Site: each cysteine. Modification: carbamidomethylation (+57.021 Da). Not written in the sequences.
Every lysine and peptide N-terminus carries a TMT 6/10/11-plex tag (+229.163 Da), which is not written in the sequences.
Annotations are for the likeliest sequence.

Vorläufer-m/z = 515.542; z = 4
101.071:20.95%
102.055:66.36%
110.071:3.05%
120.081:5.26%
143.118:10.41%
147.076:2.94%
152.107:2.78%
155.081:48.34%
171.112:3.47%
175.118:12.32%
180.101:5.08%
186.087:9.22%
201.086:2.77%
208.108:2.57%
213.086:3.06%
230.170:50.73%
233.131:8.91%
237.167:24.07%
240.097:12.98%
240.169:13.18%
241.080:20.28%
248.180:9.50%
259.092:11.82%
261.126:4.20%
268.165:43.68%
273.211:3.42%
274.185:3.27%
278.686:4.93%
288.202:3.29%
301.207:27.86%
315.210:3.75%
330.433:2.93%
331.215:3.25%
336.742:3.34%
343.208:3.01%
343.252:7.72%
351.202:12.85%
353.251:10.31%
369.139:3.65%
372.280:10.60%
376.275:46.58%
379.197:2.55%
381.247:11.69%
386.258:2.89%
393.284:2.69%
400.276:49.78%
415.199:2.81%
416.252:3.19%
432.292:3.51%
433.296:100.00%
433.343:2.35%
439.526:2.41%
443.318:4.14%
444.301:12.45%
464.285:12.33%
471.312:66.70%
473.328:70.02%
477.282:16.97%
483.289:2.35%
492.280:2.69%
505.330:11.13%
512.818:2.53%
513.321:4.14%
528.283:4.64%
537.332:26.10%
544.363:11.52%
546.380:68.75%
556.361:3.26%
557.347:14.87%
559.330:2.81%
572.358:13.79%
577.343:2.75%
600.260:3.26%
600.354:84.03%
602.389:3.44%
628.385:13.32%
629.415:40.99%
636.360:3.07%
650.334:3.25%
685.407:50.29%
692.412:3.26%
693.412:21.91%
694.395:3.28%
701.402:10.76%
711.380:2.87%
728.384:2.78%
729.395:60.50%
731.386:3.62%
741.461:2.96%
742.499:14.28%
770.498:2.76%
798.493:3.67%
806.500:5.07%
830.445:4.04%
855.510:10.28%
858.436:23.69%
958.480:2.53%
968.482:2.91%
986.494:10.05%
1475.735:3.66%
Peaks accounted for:
* 376.275 = y1
* 433.296 = y2
* 546.380 = y3
* 693.412 = y4
* 806.500 = y5
* 537.332 = y8^2+
* 830.445 = y13^2+
* 301.207 = b1
* 400.276 = b2
* 471.312 = b3
* 600.354 = b4
* 729.395 = b5
* 858.436 = b6
* 986.494 = b7
* 629.415 = y4-CH4SO
* 742.499 = y5-CH4SO
* 505.330 = y8-CH4SO^2+
* 711.380 = b5-H2O
* 968.482 = b7-H2O
* 273.211 = a1
* 372.280 = a2
* 443.318 = a3
* 572.358 = a4
* 701.402 = a5
* 143.118 = int(VA-CO)
* 155.081 = int(PG)
* 171.112 = int(VA)
* 201.086 = int(AE)
* 233.131 = int(IM(ox)-CO)
* 241.080 = int(EE-H2O)
* 259.092 = int(EE)
* 261.126 = int(IM(ox))
* 268.165 = int(PGL)
* 381.247 = int(PGLI)
* 528.283 = int(PGLIM(ox))
* 101.071 = imm Q
* 102.055 = imm E
* 230.170 = intact tag
Interpretation: AVAEEEQPGLIM(ox)LGK (secure)
Explained intensity: 69%
Backbone bonds with an ion: 12 of 14
Protein match: Electron transfer flavoprotein subunit beta (D0Y83_02625, A0A222ER76)
Protein positions: 103-117
Organism: Qipengyuania flava
Precursor neutral mass: 2058.139 Da

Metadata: Organism of origin: Qipengyuania flava. Experimental condition: strain: 21-3; genome: CP032228; material: cells; genotype: wild type; medium: 2216E marine broth in artificial seawater. The digesting enzyme was trypsin. Data were collected with HCD fragmentation on Q Exactive Plus.